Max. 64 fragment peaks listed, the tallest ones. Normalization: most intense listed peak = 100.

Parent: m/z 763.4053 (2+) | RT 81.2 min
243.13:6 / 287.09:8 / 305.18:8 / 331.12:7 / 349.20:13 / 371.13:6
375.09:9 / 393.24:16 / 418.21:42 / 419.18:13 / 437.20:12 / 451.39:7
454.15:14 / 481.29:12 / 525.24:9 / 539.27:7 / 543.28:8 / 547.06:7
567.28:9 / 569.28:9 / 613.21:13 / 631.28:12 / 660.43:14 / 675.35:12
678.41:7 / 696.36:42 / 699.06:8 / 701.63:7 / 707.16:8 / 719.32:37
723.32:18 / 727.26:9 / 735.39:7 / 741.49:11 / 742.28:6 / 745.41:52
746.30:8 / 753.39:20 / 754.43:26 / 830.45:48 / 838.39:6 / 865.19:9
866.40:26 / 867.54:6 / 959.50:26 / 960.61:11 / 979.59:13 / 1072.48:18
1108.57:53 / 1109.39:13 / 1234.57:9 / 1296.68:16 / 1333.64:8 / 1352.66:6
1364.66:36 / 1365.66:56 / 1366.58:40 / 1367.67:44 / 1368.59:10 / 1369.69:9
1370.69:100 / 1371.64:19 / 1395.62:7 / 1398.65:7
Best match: (+304.21)-C(+45.99)LEGILEGSVR
Posterior probability: 99%
Not ruled out: nothing close
Modifications: a TMTpro tag on the N-terminus and methylthio (MMTS) blocking on C1; Chemical formula: C58[13C]7H113N15[15N]2O20S2; Explained intensity: 39%; Backbone bonds with an ion: 7 of 10; Source protein: E3 ubiquitin-protein ligase TRIM13 (TRIM13, O60858); Protein positions: 33-43; Species: Homo sapiens; Precursor neutral mass: 1524.796 Da
Labelled peaks: {"y6++": 331.12, "y4": 418.21, "y4 iso1": 419.18, "b1": 454.15, "a2": 539.27, "b2": 567.28, "y6": 660.43, "b3-H2O": 678.41, "b3": 696.36, "b4-H2O": 735.39, "b4": 753.39, "precursor-H2O++": 754.43, "y8": 830.45, "a5": 838.39, "b5": 866.40, "b5 iso1": 867.54, "y9": 959.50, "y9 iso1": 960.61, "b6": 979.59, "y10": 1072.48, "b7": 1108.57, "b7 iso1": 1109.39, "b9-H2O": 1234.57, "b10-H2O": 1333.64}

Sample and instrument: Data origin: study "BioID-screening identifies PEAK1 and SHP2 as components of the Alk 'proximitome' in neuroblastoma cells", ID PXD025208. In terms of species, the sample is from Homo sapiens. Recorded for this sample: strain: neuroblastoma cell line expressing inducible ALK-BirA*; material: cells; extract: streptavidin pull-down of biotinylated proteins. Cleavage enzyme: trypsin. The measurements used Orbitrap Fusion Lumos as the mass spectrometer and CID for fragmentation. The fragment scans are low resolution (about ±0.5 m/z).